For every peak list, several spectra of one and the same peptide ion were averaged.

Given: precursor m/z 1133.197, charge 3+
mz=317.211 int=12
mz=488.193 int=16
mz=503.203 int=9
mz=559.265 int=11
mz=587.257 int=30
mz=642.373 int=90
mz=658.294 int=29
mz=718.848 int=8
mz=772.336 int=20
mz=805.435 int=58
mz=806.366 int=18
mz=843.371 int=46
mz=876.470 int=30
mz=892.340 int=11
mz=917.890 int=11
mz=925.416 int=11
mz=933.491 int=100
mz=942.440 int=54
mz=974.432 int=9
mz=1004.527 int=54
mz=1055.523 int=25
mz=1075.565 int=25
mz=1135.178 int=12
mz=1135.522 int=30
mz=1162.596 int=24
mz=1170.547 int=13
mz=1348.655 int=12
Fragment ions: 317.211: y3+; 642.373: y6+; 805.435: y7+; 876.470: y8+; 933.491: y9+; 1004.527: y10+; 1075.565: y11+; 1162.596: y12+; 1348.655: y14+; 488.193: b5+; 587.257: b6+; 658.294: b7+; 772.336: b8+; 843.371: b9+; 942.440: b10+; 1055.523: b11+; 1170.547: b12+; 925.416: b10-NH3+; 559.265: a6+
Leading candidate: AEATDVANAVLDGTDC(cam)VM(ox)LSGESAAGAYPEVAVK, 99%
Modified residues: carbamidomethylation on C16 and oxidation on M18; Calculated mass: 3396.5701 Da; Matched intensity: 86%; Order taken from the database: A1-D5, G13-S20, G21-E22, P29-V31, A32-K34

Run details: In terms of species, the sample is from Zea mays. Tandem mass spectra were obtained by CID.